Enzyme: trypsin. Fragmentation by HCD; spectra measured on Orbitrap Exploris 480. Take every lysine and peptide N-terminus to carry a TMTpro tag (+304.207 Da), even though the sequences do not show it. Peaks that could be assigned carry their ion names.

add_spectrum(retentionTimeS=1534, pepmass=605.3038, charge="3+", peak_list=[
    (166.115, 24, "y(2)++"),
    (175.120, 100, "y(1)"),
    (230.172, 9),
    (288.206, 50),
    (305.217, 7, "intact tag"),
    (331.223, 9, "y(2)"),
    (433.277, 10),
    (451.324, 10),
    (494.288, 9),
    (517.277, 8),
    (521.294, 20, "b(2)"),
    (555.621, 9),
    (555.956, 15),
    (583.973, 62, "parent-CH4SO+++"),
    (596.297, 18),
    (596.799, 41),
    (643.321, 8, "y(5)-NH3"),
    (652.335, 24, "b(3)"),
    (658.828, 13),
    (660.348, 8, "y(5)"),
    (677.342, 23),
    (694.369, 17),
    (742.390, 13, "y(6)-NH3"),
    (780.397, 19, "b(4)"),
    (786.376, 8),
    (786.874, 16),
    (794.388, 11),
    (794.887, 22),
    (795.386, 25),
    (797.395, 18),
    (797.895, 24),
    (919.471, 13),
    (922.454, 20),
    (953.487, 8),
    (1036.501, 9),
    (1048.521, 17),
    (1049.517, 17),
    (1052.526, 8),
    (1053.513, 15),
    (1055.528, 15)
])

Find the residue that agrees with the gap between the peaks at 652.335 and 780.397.
Observed 128.062, residue mass 128.059, matched to glutamine (Q).

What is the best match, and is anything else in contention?
  ESMQM(+15.99)QVEAERR (confidence 99%)

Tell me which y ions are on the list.
y1, y2 and y5.

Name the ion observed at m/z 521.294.
m/z: 521.294 | Ion: b(2) | Description: the first 2 residues (ES), charge 1+

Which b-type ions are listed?
b2, b3 and b4.